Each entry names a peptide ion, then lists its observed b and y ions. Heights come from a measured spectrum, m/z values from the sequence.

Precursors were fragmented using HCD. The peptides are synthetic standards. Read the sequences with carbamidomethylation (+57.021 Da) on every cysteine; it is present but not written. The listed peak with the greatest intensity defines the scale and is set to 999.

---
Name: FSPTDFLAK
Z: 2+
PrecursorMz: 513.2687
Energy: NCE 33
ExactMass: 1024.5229
mz: [147.113, 218.150, 235.108, 331.234, 396.219, 433.208, 478.302, 593.329, 694.377, 791.430, 878.462]
intensity: [240, 173, 518, 79, 999, 132, 207, 268, 608, 764, 115]
ion: ["y1", "y2", "b2", "y3", "y7^2+", "b4", "y4", "y5", "y6", "y7", "y8"]

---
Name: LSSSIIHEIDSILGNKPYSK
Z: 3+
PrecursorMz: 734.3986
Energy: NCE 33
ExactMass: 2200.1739
mz: [147.113, 199.108, 201.123, 234.145, 375.187, 397.208, 397.214, 453.756, 488.271, 494.261, 510.298, 548.288, 553.814, 591.804, 622.356, 732.391, 736.399, 738.414, 790.420, 793.420, 800.920, 857.462, 867.457, 906.504, 980.541, 1001.036, 1044.552, 1095.568, 1106.620, 1182.600, 1221.647, 1295.684, 1334.731, 1408.768, 1463.774, 1465.790, 1600.833]
intensity: [175, 50, 274, 218, 100, 159, 159, 355, 77, 959, 56, 54, 62, 50, 100, 94, 135, 72, 53, 999, 318, 207, 155, 702, 98, 221, 366, 161, 177, 322, 133, 146, 125, 56, 202, 88, 94]
ion: ["y1", "y3^2+", "b2", "y2", "b4", "y3", "y7^2+", "y8^2+", "b5", "y4", "y9^2+", "b10^2+", "y10^2+", "b11^2+", "y5", "y13^2+", "y6", "b7", "b15^2+", "y7", "y14^2+", "y15^2+", "b8", "y8", "b9", "y18^2+", "y19^2+", "b10", "y10", "b11", "y11", "b12", "y12", "b13", "y13", "b14", "y14"]

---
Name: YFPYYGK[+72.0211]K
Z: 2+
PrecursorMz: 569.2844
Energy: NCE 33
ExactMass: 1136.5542
mz: [147.113, 311.139, 347.229, 365.692, 404.250, 414.219, 487.753, 567.314, 730.377, 827.430, 974.498]
intensity: [67, 80, 138, 8, 321, 537, 18, 694, 510, 999, 24]
ion: ["y1", "b2", "y2", "y5^2+", "y3", "y6^2+", "y7^2+", "y4", "y5", "y6", "y7"]

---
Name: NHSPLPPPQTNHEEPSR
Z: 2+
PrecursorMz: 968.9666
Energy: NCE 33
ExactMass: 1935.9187
mz: [175.119, 252.109, 339.141, 359.204, 436.194, 488.246, 549.278, 694.831, 1194.550, 1291.603, 1388.655, 1598.792]
intensity: [68, 999, 559, 96, 95, 97, 206, 141, 108, 130, 377, 115]
ion: ["y1", "b2", "b3", "y3", "b4", "y4", "b5", "y12^2+", "y10", "y11", "y12", "y14"]

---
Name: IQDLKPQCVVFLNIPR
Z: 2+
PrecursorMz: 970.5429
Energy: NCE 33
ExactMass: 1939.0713
mz: [175.119, 242.150, 272.172, 357.177, 470.261, 499.299, 598.356, 612.383, 671.869, 735.916, 759.451, 858.520, 957.588, 1117.619, 1245.677, 1342.730, 1470.825, 1698.936]
intensity: [95, 127, 51, 499, 46, 26, 18, 25, 55, 56, 43, 52, 37, 57, 38, 999, 61, 32]
ion: ["y1", "b2", "y2", "b3", "b4", "y4", "b5", "y5", "y11^2+", "y12^2+", "y6", "y7", "y8", "y9", "y10", "y11", "y12", "y14"]

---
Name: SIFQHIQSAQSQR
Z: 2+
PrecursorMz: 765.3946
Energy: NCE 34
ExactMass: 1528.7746
mz: [175.119, 201.123, 303.178, 348.192, 390.210, 476.250, 518.268, 527.773, 589.305, 591.802, 613.309, 614.309, 665.337, 676.337, 721.879, 726.393, 804.396, 854.452, 917.480, 941.484, 1054.539, 1140.580, 1182.597, 1329.666]
intensity: [213, 261, 28, 130, 99, 49, 87, 378, 113, 25, 268, 59, 199, 433, 24, 163, 999, 31, 897, 21, 727, 22, 224, 144]
ion: ["y1", "b2", "y2", "b3", "y3", "b4", "y4", "y9^2+", "y5", "y10^2+", "b5", "b11^2+", "y11^2+", "y6", "y12^2+", "b6", "y7", "b7", "y8", "b8", "y9", "b10", "y10", "y11"]

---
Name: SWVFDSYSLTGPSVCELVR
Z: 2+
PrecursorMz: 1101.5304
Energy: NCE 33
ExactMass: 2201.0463
mz: [175.119, 274.119, 373.187, 387.271, 676.345, 959.498, 1016.519, 1085.494, 1117.567, 1230.651, 1317.683]
intensity: [905, 999, 188, 150, 150, 468, 644, 133, 544, 184, 477]
ion: ["y1", "b2", "b3", "y3", "y5", "y8", "y9", "b9", "y10", "y11", "y12"]

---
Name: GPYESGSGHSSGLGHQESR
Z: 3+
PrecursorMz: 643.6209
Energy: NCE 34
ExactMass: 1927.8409
mz: [155.081, 175.119, 262.151, 318.145, 328.659, 357.170, 391.194, 447.187, 485.739, 519.252, 529.255, 534.219, 597.784, 608.765, 626.295, 656.311, 669.811, 698.322, 713.333, 741.838, 806.359, 826.417, 883.438, 887.891, 970.470, 1057.502, 1194.561, 1216.523, 1251.583]
intensity: [920, 66, 310, 272, 72, 83, 133, 84, 30, 219, 62, 25, 246, 46, 132, 149, 158, 429, 336, 999, 554, 90, 251, 671, 410, 621, 32, 33, 39]
ion: ["b2", "y1", "y2", "b3", "y5^2+", "y6^2+", "y3", "b4", "y9^2+", "y4", "y10^2+", "b5", "y11^2+", "b13^2+", "y12^2+", "y5", "y13^2+", "y14^2+", "y6", "y15^2+", "y16^2+", "y7", "y8", "y17^2+", "y9", "y10", "y11", "b13", "y12"]

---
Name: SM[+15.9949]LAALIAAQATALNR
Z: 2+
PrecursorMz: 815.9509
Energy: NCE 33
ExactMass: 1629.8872
mz: [175.119, 235.075, 289.162, 348.159, 402.246, 419.196, 473.283, 490.233, 574.331, 603.317, 645.368, 773.426, 844.464, 915.501, 1028.585, 1141.669, 1212.706, 1283.743, 1396.827]
intensity: [131, 381, 47, 369, 48, 192, 81, 242, 112, 142, 162, 188, 482, 999, 805, 469, 519, 224, 149]
ion: ["y1", "b2", "y2", "b3", "y3", "b4", "y4", "b5", "y5", "b6", "y6", "y7", "y8", "y9", "y10", "y11", "y12", "y13", "y14"]

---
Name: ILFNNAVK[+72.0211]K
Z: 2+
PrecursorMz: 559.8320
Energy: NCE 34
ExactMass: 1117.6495
mz: [147.113, 227.175, 347.229, 373.214, 446.297, 446.748, 503.290, 517.334, 631.377, 745.420, 892.489, 1005.573]
intensity: [244, 430, 573, 13, 242, 37, 18, 191, 247, 445, 999, 270]
ion: ["y1", "b2", "y2", "y6^2+", "y3", "y7^2+", "y8^2+", "y4", "y5", "y6", "y7", "y8"]

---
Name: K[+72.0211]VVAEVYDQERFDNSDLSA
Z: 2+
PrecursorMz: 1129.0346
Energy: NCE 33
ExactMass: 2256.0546
mz: [300.192, 399.260, 470.297, 599.340, 1024.469, 1281.571, 1396.598, 1559.661, 1658.729, 1787.772, 1858.809, 1957.877]
intensity: [999, 588, 188, 222, 111, 217, 167, 446, 138, 131, 140, 157]
ion: ["b2", "b3", "b4", "b5", "y9", "y11", "y12", "y13", "y14", "y15", "y16", "y17"]